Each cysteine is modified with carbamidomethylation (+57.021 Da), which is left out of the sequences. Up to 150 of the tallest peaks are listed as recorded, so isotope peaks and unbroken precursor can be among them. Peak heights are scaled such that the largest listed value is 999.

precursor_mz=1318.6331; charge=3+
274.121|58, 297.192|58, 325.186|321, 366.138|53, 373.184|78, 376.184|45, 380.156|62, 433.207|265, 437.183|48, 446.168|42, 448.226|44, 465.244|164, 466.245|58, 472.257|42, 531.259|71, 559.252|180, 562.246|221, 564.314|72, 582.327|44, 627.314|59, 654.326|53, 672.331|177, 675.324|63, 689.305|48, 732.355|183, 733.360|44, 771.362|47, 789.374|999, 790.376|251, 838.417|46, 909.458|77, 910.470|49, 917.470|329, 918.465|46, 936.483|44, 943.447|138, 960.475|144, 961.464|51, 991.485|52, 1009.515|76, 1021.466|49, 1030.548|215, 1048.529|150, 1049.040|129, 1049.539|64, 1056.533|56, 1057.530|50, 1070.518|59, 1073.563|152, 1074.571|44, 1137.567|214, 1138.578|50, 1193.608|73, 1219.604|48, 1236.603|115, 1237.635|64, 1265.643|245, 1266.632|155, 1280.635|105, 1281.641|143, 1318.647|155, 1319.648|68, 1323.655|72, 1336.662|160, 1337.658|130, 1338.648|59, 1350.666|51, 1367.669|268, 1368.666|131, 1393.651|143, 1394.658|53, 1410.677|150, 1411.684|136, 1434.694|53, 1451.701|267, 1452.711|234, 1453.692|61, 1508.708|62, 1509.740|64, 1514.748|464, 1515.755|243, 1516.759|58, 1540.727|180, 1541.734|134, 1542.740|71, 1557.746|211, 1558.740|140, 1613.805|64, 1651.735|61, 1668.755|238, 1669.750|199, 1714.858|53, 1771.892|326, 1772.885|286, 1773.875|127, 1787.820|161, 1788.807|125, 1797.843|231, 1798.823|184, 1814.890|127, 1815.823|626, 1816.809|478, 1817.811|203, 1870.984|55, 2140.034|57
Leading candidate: no confident match
Neutral mass: 3952.877 Da

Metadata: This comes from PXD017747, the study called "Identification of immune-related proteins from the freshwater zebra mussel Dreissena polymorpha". The sample comes from Dreissena polymorpha. The enzyme used for digestion was trypsin. The instrument used was Q Exactive HF.